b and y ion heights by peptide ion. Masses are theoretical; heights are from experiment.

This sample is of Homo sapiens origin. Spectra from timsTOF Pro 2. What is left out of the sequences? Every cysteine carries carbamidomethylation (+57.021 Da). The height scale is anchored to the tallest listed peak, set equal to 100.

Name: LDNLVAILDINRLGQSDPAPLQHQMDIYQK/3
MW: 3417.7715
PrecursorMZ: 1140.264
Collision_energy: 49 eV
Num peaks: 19
438.23 39 y_3
456.25 78 b_4
551.32 37 y_4
555.31 65 b_5
626.35 13 b_6
666.35 100 y_5
700.85 44 y_11(2+)
739.43 59 b_7
784.90 43 y_13(2+)
797.39 37 y_6
842.41 53 y_14(2+)
852.52 66 b_8
1194.67 29 b_11
1340.68 48 y_23(2+)
1397.22 28 y_24(2+)
1432.74 17 y_25(2+)
1434.74 39 b_26(2+)
1482.27 34 y_26(2+)
1491.28 25 b_27(2+)

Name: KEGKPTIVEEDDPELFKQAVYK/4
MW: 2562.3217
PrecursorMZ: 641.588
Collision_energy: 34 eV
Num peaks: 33
310.18 72 y_2
315.17 39 b_3
368.72 63 y_6(2+)
377.73 45 b_7(2+)
409.24 48 y_3
427.26 72 b_8(2+)
442.26 54 y_7(2+)
443.26 35 b_4
480.28 57 y_4
491.78 56 b_9(2+)
498.80 60 y_8(2+)
556.30 65 b_10(2+)
608.34 27 y_5
611.85 100 y_10(2+)
613.82 23 b_11(2+)
641.36 32 b_6
669.36 75 y_11(2+)
671.33 97 b_12(2+)
726.87 67 y_12(2+)
736.44 46 y_6
754.45 53 b_7
784.38 62 b_14(2+)
791.39 57 y_13(2+)
853.51 14 b_8
855.91 46 y_14(2+)
883.50 27 y_7
905.45 34 y_15(2+)
982.56 14 b_9
996.59 43 y_8
1061.04 52 y_18(2+)
1125.63 63 y_9
1341.65 16 b_12
1452.74 21 y_12

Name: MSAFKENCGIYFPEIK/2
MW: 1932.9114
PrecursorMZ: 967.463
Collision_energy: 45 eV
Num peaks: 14
290.12 75 b_3
486.29 63 y_4
565.28 55 b_5
694.32 58 b_6
796.42 44 y_6
808.37 58 b_7
966.53 100 y_8
968.40 10 b_8
1025.42 12 b_9
1126.56 11 y_9
1138.50 26 b_10
1301.57 41 b_11
1369.65 58 y_11
1448.63 19 b_12

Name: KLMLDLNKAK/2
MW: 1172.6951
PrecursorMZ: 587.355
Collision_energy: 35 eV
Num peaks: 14
218.15 37 y_2
346.24 20 y_3
373.23 21 b_3
460.29 21 y_4
573.37 16 y_5
601.34 21 b_5
688.40 41 y_6
714.42 20 b_6
801.48 32 y_7
828.46 20 b_7
932.52 100 y_8
956.56 20 b_8
1027.60 22 b_9
1045.61 14 y_9

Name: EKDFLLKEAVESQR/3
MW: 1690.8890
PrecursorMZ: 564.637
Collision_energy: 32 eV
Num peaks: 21
303.18 15 y_2
373.17 66 b_3
390.21 66 y_3
473.75 59 y_8(2+)
519.25 40 y_4
530.29 59 y_9(2+)
537.80 54 b_9(2+)
586.84 100 y_10(2+)
587.33 79 b_10(2+)
618.32 7 y_5
633.32 25 b_5
660.37 73 y_11(2+)
689.36 40 y_6
717.88 83 y_12(2+)
746.41 72 b_6
759.40 24 b_13(2+)
818.40 18 y_7
874.50 34 b_7
946.50 17 y_8
1059.58 26 y_9
1074.58 25 b_9